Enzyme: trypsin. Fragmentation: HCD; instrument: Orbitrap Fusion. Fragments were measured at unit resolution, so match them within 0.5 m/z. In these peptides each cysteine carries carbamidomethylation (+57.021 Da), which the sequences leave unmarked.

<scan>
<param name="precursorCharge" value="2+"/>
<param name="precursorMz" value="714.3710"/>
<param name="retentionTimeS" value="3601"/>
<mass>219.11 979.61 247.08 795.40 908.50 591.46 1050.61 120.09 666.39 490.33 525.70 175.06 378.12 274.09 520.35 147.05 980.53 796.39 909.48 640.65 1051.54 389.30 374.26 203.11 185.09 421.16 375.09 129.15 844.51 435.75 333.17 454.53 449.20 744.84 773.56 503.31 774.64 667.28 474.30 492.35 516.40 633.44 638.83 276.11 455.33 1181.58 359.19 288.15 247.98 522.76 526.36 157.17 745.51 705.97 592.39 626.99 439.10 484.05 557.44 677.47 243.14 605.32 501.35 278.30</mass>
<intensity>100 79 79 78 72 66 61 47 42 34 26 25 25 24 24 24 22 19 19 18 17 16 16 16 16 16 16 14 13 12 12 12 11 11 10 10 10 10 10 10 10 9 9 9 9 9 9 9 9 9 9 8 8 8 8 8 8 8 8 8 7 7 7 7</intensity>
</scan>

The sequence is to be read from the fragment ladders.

For precursor m/z 714.3710 and charge 2+: neutral mass 1426.727 Da.

y series | from C-terminus | start H2O + H+ (19.018):
y1 175.06: +156.04 = R
y3 374.26: +199.20 = a gap consistent with A + K/Q
y4 503.31: +129.05 = E
y5 666.39: +163.08 = Y
y6 795.40: +129.01 = E
y7 908.50: +113.10 = L/I
y8 979.61: +71.11 = A
y9 1050.61: +71.00 = A
y10 1181.58: +130.97 = M
What remains between the final y ion and the whole peptide (MH+)? 246.15 = a gap consistent with D + M, or F + V, or M(+15.99) + V

b-ion ladder, read starting at the N-terminus, from a single proton (1.007):
b2 247.08: +246.07 = a gap consistent with D + M, or F + V, or M(+15.99) + V
b3 378.12: +131.04 = M
b4 449.20: +71.08 = A
b5 520.35: +71.15 = A
b6 633.44: +113.09 = L/I

Combined: <246.07>MAALEYE<199.20>R. These steps give only the mass of each gap. L stands for leucine or isoleucine, which have the same mass.

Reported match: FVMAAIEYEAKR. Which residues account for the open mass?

Gap 246.07 -> FV (246.137)
Gap 199.20 -> AK (199.132)
Total: 1426.728 Da calculated, 1426.727 Da from the precursor.

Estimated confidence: near certain, 99%
Annotation: 219.11 a(2), 979.61 y(8), 247.08 b(2), 795.40 y(6), 908.50 y(7), 591.46 y(10)(2+), 1050.61 y(9), 666.39 y(5), 490.33 y(8)(2+), 525.70 y(9)(2+), 175.06 y(1), 378.12 b(3), 520.35 b(5), 980.53 y(8) isotope, 796.39 y(6) isotope, 909.48 y(7) isotope, 1051.54 y(9) isotope, 374.26 y(3), 421.16 a(4), 449.20 b(4), 503.31 y(4), 667.28 y(5) isotope, 492.35 a(5), 633.44 b(6), 1181.58 y(10), 157.17 y(1)-18, 605.32 a(6)